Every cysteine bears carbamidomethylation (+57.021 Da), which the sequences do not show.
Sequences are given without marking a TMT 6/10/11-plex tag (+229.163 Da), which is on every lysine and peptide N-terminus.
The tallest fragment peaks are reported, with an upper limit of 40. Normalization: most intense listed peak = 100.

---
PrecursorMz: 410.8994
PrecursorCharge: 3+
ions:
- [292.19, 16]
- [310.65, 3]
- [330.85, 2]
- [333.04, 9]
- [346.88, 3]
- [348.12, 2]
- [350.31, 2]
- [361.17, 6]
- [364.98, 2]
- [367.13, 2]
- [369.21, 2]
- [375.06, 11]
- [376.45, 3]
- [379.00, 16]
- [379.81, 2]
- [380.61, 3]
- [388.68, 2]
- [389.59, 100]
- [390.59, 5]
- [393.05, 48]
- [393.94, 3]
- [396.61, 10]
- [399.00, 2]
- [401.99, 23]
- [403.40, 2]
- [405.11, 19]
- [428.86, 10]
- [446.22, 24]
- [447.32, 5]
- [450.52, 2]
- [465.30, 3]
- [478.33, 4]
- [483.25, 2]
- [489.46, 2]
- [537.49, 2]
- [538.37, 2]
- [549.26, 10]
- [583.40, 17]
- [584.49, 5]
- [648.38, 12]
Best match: TM(+15.99)AVHAVTR (98%)
Mods: oxidation on M2; Formula: C49[13C]4H92N15[15N]O15S; Calculated mass: 1229.6753 Da; Matched intensity: 45%; Backbone bonds with an ion: 4 of 8; From protein: U2 snRNP component HSH155 (HSH155, P49955); Protein positions: 535-543; Residues whose order the peaks leave open: T1-A3, V7-R9
Fragment matches: b5 2+ = 393.05, y4 = 446.22, parent-H2O 3+ = 405.11, y5 = 583.40, y5 2+ = 292.19, b4 = 648.38, y3 = 375.06, b3 = 549.26, b6 2+ = 428.86, y4 isotope = 447.32, y5 isotope = 584.49

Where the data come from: Sample: Saccharomyces cerevisiae. The sample: run type: fraction series; method: TMT 2-plex, multinotch SPS-MS3, Orbitrap Fusion; fraction: fraction 19. Low-resolution MS/MS; allow 0.5 m/z on fragment masses.